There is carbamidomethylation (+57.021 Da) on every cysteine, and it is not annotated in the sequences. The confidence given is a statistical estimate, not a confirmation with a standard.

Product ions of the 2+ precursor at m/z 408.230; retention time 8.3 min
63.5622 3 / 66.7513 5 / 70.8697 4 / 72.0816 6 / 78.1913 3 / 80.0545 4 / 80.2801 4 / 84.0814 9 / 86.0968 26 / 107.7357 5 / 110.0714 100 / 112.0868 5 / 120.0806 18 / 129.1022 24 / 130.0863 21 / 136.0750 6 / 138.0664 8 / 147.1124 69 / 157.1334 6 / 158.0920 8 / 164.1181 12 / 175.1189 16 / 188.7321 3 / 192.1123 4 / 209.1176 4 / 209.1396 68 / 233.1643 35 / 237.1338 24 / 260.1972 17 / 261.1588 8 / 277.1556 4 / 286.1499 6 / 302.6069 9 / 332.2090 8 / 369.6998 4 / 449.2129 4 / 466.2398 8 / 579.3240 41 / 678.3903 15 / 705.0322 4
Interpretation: HVLYAGR [probable]
Modified residues: none; Calculated mass: 814.4450 Da; Intensity explained: 55%; Source protein: 2-oxoglutarate dehydrogenase, mitochondrial (ASPBRDRAFT_43970, A0A1L9UH99); Location: 1011-1017; Stretches of unproven order: Y4-G6
Fragment matches: [(175.1189, "y1"), (466.2398, "y4"), (579.3240, "y5"), (678.3903, "y6"), (237.1338, "b2"), (158.0920, "y1-NH3"), (286.1499, "y3-NH3"), (449.2129, "y4-NH3"), (332.2090, "b3-H2O"), (209.1396, "a2"), (277.1556, "int LY"), (72.0816, "Imm-V"), (86.0968, "Imm-L/I"), (110.0714, "Imm-H"), (112.0868, "Imm-R-NH3"), (136.0750, "Imm-Y")]

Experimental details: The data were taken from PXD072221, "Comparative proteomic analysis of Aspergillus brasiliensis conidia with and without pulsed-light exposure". The sample was prepared from Aspergillus brasiliensis CBS 101740. Sample conditions: strain: CBS 101740; material: conidia; treatment: untreated control; dose: 0 J/cm2. Proteolysis: trypsin. The instrument in this experiment was Q Exactive HF.